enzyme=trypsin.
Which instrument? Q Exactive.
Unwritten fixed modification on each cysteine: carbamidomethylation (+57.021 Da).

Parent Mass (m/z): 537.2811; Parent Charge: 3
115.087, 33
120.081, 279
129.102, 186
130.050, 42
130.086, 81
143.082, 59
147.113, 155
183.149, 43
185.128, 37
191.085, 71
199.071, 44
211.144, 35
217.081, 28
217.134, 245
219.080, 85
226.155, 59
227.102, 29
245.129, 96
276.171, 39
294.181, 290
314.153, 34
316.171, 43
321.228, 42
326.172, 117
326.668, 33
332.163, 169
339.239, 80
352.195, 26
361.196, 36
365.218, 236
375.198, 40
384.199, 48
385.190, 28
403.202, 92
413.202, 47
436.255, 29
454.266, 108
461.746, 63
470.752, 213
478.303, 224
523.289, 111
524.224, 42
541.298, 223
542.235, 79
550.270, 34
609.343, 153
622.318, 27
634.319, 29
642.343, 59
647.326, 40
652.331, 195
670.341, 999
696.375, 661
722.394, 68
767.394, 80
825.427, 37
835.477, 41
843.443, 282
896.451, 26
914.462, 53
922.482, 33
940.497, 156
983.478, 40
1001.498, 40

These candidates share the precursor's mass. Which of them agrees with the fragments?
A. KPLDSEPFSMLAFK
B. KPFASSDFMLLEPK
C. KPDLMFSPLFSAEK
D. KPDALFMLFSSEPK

Answer: A (KPLDSEPFSMLAFK). The b and y ions that match come to 18 for A, 2 for B, 3 for C and 2 for D.

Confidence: 99%
Fragment assignments: {"F immonium": 120.08, "y1-H2O": 129.10, "y1-NH3": 130.09, "y1": 147.11, "int(PL-CO)": 183.15, "int(LA)": 185.13, "int(SM-CO)": 191.09, "int(SE-H2O)": 199.07, "int(PL)": 211.14, "int(SE)": 217.08, "int(PF-CO)": 217.13, "int(SM)": 219.08, "b2": 226.16, "int(EP)": 227.10, "int(PF)": 245.13, "y2-H2O": 276.17, "y2": 294.18, "int(MLA)": 316.17, "b3-H2O": 321.23, "int(PLD)": 326.17, "b6-H2O^2": 326.67, "int(PFS)": 332.16, "b3": 339.24, "y3": 365.22, "b7-H2O^2": 375.20, "b7^2": 384.20, "int(SMLA)": 403.20, "int(PLDS)": 413.20, "b4-H2O": 436.26, "b4": 454.27, "y8-H2O^2": 461.75, "y8^2": 470.75, "y4": 478.30, "b5-H2O": 523.29, "b5": 541.30, "y5": 609.34, "a6": 642.34, "int(PFSMLA)": 647.33, "b6-H2O": 652.33, "b6": 670.34, "y6": 696.38, "b7": 767.39, "y7-H2O": 825.43, "y7": 843.44, "b8-H2O": 896.45, "b8": 914.46, "y8-H2O": 922.48, "y8": 940.50, "b9-H2O": 983.48, "b9": 1001.50}